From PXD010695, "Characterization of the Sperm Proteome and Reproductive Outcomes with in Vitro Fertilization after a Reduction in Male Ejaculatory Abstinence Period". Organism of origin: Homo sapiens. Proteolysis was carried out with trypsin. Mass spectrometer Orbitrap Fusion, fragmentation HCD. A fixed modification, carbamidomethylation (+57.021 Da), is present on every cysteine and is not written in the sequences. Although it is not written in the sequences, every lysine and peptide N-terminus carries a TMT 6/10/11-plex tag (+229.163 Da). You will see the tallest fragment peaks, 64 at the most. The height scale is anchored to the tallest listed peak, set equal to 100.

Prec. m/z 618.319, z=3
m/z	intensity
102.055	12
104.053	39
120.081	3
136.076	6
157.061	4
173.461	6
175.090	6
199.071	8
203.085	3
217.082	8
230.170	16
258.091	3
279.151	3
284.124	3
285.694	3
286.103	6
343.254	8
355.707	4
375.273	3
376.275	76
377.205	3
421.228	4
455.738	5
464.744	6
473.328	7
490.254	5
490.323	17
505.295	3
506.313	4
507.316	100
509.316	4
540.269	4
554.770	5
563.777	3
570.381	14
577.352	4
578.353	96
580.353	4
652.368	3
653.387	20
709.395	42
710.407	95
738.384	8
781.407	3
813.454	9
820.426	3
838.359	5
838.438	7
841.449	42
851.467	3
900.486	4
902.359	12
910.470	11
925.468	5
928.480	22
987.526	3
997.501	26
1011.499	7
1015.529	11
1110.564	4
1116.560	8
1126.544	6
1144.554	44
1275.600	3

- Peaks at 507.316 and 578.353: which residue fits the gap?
  Observed 71.037, residue mass 71.037, matched to alanine (A).

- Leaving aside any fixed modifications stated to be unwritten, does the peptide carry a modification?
  No, nothing to report.

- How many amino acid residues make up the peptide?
  Its length is 12 residues.

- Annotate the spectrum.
  376.28 = y1, 507.32 = y2, 578.35 = y3, 709.40 = y4, 838.44 = y5, 925.47 = y6, 343.25 = b1, 490.32 = b2, 653.39 = b3, 710.41 = b4, 841.45 = b5, 928.48 = b6, 1144.55 = b8, 1275.60 = b9, 820.43 = y5-H2O, 910.47 = b6-H2O, 997.50 = b7-H2O, 1126.54 = b8-H2O, 813.45 = a5, 900.49 = a6, 1116.56 = a8, 175.09 = internal-MA-CO, 199.07 = internal-SE-H2O, 203.09 = internal-MA, 217.08 = internal-SE, 102.06 = E immonium, 104.05 = M immonium, 120.08 = F immonium, 136.08 = Y immonium, 230.17 = cleaved tag

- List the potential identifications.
  #1 LFYGMSSEMAMK, 99%

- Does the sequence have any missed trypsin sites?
  Missed cleavages: none.

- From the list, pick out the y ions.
  y1, y2, y3, y4, y5 and y6.

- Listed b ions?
  b1, b2, b3, b4, b5, b6, b8 and b9.

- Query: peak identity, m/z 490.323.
  m/z 490.323: b2, the first 2 residues (LF), charge 1+.